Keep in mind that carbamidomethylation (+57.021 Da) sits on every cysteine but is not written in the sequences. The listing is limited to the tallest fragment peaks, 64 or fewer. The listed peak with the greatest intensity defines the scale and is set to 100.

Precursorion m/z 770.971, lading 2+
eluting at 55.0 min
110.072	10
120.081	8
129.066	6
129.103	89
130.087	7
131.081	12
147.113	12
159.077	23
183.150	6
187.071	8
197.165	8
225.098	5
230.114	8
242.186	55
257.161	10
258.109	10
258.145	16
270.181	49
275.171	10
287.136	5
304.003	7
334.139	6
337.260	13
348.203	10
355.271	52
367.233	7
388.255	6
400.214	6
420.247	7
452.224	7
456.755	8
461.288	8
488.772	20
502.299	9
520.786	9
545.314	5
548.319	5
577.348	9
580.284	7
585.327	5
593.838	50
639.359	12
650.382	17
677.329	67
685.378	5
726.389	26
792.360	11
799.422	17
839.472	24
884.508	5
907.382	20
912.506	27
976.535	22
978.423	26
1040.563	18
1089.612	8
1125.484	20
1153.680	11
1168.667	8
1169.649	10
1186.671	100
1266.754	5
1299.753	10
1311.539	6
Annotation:
y1 147.113
y2 275.171
y3 388.255
y4 502.299
y5 639.359
y6 726.389
y7 839.472
y8 976.535
y8^2 488.772
y9 1089.612
y9^2 545.314
y10 1186.671
y10^2 593.838
y11 1299.753
y11^2 650.382
b2 242.186
b3 355.271
b10 1153.680
b10^2 577.348
b11 1266.754
y1-H2O 129.103
y1-NH3 130.087
y2-H2O 257.161
y2-NH3 258.145
y10-H2O 1168.667
y10-NH3 1169.649
y10-NH3^2 585.327
b3-H2O 337.260
internal SH 225.098
internal PLH 348.203
internal LSHN 452.224
internal IPLH 461.288
internal PLHLS 548.319
internal PLHLSH 685.378
imm. H 110.072
Best candidate: IKIPLHLSHNIQK - 99%
Molecular formula: C71H121N21O17 | Calculated mass: 1539.9249 Da | Backbone bonds with an ion: 11 of 12 | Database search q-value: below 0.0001 | Precursor neutral mass: 1539.927 Da

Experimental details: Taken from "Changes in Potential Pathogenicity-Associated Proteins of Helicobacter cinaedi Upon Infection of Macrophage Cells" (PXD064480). The sample under study is from Helicobacter cinaedi CCUG 18818 = ATCC BAA-847. Protease: trypsin. The instrument in this experiment was Q Exactive HF.